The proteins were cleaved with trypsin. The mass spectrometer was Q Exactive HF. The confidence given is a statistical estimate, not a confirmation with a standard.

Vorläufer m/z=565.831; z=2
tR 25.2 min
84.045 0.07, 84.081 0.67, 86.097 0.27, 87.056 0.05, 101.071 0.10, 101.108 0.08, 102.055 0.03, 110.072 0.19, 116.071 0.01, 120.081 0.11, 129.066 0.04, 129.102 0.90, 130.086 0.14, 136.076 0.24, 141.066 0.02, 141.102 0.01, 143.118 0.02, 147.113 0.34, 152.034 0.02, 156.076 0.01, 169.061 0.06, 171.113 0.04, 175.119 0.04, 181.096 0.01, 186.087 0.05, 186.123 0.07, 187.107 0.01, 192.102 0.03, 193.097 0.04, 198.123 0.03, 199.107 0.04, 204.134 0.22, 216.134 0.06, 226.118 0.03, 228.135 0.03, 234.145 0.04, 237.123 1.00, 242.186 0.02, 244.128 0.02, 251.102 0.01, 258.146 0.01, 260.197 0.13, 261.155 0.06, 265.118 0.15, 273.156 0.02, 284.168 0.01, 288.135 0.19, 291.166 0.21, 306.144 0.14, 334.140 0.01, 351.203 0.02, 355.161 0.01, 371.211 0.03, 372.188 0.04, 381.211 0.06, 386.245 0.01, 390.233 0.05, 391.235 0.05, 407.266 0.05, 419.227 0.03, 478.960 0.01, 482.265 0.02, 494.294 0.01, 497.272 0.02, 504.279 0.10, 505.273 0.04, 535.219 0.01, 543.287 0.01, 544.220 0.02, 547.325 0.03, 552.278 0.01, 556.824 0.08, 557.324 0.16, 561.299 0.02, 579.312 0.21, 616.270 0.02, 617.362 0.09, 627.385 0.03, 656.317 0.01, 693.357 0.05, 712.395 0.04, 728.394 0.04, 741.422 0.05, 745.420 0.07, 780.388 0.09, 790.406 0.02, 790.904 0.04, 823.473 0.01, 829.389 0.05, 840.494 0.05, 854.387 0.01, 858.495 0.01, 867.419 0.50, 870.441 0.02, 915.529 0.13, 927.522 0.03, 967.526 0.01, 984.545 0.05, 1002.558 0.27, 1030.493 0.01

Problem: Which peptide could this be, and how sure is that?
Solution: KSGLQINVSGK
Estimated probability: 99%
Next best: nothing close

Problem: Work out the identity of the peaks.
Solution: 84.045 [immonium Q-17], 84.081 [immonium K-17], 86.097 [immonium L/I], 87.056 [immonium N], 101.071 [immonium Q], 101.108 [a1], 129.102 [y1-18], 130.086 [y1-17], 147.113 [y1], 186.123 [y2-18], 187.107 [y2-17], 198.123 [b2-18], 199.107 [b2-17], 204.134 [y2], 216.134 [b2], 244.128 [y5-17^2+], 258.146 [internal-SGL], 273.156 [b3], 291.166 [y3], 371.211 [b7^2+], 386.245 [b4], 390.233 [y4], 497.272 [b5-17], 504.279 [y5], 556.824 [parent-18^2+], 557.324 [parent-17^2+], 617.362 [y6], 627.385 [b6], 728.394 [y7-17], 741.422 [b7], 745.420 [y7], 823.473 [b8-17], 840.494 [b8], 858.495 [y8], 915.529 [y9], 927.522 [b9], 967.526 [b10-17], 984.545 [b10], 1002.558 [y10]
Further peaks fit a co-eluting peptide: TYSSNPTFSK, charge 2, m/z 566.27; its peaks: 234.145 [y2], 265.118 [b2], 381.211 [y3], 579.312 [y5], 693.357 [y6], 780.388 [y7], 867.419 [y8]